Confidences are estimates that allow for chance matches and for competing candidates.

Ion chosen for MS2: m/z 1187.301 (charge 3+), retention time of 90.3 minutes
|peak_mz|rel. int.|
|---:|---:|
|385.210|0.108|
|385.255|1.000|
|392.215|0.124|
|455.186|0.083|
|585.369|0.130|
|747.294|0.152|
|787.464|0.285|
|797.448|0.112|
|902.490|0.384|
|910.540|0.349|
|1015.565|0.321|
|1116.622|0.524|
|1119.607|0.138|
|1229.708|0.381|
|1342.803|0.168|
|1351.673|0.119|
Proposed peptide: IILWDIGVPNQDYEFQASQLLTLDTTSIPLR (fairly confident, 90%)
PTMs: none | Chemical formula: C163H255N39O50 | Calculated mass: 3558.8610 Da | Share of listed intensity explained: 89% | Cleavages seen: 9 of 30 | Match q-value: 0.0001 | Protein: Leucine-rich repeat and WD repeat-containing protein 1 (LRWD1, Q9UFC0) | Protein positions: 417-447 | Residues the ladder does not order: I1-V8, P9-Q19, S27-I28, P29-R31
Fragment matches: internal DIGV (385.21), y3 (385.26), internal PNQD (455.19), y5 (585.37), internal PNQDYE (747.29), y7 (787.46), y8 (902.49), b8 (910.54), y9 (1015.57), y10 (1116.62), y11 (1229.71), y12 (1342.80)

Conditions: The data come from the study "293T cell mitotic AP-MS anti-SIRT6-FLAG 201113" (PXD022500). The sample was prepared from Homo sapiens. The sample: strain: HEK293T; material: cells; treatment: paclitaxel (mitotic arrest); time: mitosis; medium: DMEM with 10% fetal bovine serum; extract: anti-FLAG immunoprecipitation, in-gel digest. Digestion: trypsin. Acquired on Q Exactive HF with HCD.